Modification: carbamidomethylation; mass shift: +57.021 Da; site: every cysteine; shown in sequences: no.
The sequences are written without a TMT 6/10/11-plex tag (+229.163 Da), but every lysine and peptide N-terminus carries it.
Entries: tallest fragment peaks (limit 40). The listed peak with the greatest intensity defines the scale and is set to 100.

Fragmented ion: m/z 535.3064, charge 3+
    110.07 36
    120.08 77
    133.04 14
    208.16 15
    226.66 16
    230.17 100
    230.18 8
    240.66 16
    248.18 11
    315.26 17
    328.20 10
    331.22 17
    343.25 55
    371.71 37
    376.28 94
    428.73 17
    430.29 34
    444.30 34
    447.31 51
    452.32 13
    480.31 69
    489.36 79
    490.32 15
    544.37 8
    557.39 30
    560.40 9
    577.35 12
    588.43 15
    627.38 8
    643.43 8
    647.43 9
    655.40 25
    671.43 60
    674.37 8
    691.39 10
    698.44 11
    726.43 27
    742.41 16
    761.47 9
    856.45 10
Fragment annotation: 376.28 is y1 +K | 489.36 is y2 +L | 588.43 is y3 +V | 343.25 is b1 +L | 480.31 is b2 +H | 240.66 is b2(2+) | 627.38 is b3 +F | 742.41 is b4 +D | 371.71 is b4(2+) | 856.45 is b5 +N | 428.73 is b5(2+) | 315.26 is a1 | 452.32 is a2 | 110.07 is imm(H) | 120.08 is imm(F) | 133.04 is imm(C(cam)) | 230.17 is whole tag
Possible identities:
#1 LHFDNCVLK | 99%
Formula: C67[13C]8H120N16[15N]2O18S; Error: +1.0 ppm; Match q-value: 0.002; Source protein: ATPase family AAA domain-containing protein 3B (ATAD3B, Q5T9A4); Location: 487-495; Organism: Homo sapiens; Order taken from the database: none

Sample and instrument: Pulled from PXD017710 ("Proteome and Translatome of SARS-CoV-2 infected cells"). Organism of origin: Homo sapiens. Recorded for this sample: run type: fraction series; material: cells; fraction: 6. Protease: trypsin. The spectra come from Q Exactive HF, and fragmentation was by HCD.